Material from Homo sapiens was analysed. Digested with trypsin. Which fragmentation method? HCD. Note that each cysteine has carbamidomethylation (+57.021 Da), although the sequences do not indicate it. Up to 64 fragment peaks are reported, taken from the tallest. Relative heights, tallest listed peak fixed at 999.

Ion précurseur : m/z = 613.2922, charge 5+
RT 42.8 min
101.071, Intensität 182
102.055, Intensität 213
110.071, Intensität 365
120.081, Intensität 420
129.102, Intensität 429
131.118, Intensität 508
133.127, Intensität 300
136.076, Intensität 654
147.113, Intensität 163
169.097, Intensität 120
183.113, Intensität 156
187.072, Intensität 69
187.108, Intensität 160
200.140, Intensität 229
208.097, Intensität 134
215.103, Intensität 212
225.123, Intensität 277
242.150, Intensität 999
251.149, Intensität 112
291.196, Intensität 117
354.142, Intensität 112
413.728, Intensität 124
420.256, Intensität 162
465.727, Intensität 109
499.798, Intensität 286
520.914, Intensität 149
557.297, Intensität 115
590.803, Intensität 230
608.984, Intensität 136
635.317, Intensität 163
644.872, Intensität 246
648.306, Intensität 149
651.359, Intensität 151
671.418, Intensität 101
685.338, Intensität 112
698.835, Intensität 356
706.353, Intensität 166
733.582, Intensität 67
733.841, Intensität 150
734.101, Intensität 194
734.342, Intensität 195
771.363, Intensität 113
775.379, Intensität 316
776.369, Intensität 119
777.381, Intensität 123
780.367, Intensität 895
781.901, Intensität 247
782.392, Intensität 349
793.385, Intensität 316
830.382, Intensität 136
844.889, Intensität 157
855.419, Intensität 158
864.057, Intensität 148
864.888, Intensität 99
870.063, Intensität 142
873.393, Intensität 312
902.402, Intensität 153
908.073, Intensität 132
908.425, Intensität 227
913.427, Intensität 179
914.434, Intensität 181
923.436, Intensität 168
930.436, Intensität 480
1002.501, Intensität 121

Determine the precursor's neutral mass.
The neutral mass is 3061.425 Da, from (m/z − 1.00728) × 5.

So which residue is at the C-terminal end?
Lysine, K.

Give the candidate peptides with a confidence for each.
IQVDTFKQNENGEYTDHLHSASCQIK, confident, 99%

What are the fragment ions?
101.071 -> immonium Q, 102.055 -> immonium E, 110.071 -> immonium H, 120.081 -> immonium F, 129.102 -> y1-H2O, 136.076 -> immonium Y, 147.113 -> y1, 187.072 -> internal GE, 187.108 -> internal VD-CO, 215.103 -> internal VD, 225.123 -> b2-NH3, 242.150 -> b2, 251.149 -> internal HL, 354.142 -> internal TDH, 465.727 -> y8^2+, 557.297 -> b5, 590.803 -> y10^2+, 635.317 -> y5, 648.306 -> y11^2+, 698.835 -> y12^2+, 706.353 -> y6, 771.363 -> y13-H2O^2+, 775.379 -> y7-H2O, 776.369 -> y7-NH3, 780.367 -> y13^2+, 793.385 -> y7, 844.889 -> y14^2+, 864.888 -> y15-NH3^2+, 873.393 -> y15^2+, 908.073 -> y23^3+, 913.427 -> y8-NH3, 914.434 -> y8-NH3 isotope, 930.436 -> y8

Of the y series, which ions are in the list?
y1, y5, y6, y7, y8, y10, y11, y12, y13, y14, y15 and y23.